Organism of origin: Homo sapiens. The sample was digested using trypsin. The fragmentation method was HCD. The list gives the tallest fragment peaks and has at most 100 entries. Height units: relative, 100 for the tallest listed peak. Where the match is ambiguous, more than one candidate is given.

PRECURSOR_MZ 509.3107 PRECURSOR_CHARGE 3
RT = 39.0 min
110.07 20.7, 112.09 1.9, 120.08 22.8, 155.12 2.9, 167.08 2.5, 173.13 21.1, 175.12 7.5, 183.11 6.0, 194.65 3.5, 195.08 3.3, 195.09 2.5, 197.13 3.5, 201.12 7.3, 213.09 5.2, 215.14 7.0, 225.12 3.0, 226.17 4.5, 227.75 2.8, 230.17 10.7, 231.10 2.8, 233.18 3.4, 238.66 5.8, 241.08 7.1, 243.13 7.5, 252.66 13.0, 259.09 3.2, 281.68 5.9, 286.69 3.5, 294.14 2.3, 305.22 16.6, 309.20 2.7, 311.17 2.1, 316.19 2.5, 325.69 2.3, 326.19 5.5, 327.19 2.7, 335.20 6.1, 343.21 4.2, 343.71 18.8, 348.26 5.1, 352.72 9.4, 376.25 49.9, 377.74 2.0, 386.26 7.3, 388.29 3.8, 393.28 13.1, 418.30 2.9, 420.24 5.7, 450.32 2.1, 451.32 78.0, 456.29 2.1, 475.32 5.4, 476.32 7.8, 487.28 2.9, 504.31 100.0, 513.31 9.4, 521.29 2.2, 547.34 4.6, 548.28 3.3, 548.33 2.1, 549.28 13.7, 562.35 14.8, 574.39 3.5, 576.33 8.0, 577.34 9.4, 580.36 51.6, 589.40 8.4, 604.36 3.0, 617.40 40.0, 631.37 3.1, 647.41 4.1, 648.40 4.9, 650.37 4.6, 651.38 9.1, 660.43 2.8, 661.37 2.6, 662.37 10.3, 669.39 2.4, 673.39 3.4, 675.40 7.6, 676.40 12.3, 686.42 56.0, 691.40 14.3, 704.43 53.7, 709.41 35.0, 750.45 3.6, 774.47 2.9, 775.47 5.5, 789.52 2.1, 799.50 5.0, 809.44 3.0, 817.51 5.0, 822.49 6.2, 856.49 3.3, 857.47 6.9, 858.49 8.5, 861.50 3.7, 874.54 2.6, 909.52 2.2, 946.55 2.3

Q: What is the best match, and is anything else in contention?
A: {"[TMTpro]-AQLSLEEK[TMTpro]": "99%"}

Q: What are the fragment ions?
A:
173.13 → int LS-CO
183.11 → int LS-H2O
201.12 → int LS
215.14 → int LE-CO
225.12 → int LE-H2O
226.17 → y1^2
231.10 → int EE-CO
241.08 → int EE-H2O
243.13 → int LE
259.09 → int EE
281.68 → y2-H2O^2
305.22 → intact tag
348.26 → a1
376.25 → b1
451.32 → y1
476.32 → a2
487.28 → b2-NH3
504.31 → b2
562.35 → y2-H2O
580.36 → y2
589.40 → a3
617.40 → b3
686.42 → b4-H2O
691.40 → y3-H2O
704.43 → b4
709.41 → y3
789.52 → a5
799.50 → b5-H2O
817.51 → b5
822.49 → y4
909.52 → y5
946.55 → b6

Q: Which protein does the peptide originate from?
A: Coiled-coil domain-containing protein 18 (CCDC18, Q5T9S5), residues 974 to 981.

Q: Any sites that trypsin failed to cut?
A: The peptide contains none.

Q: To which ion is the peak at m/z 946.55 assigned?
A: The identity of the m/z 946.55 peak is b6: the first 6 residues (AQLSLE), charge 1+.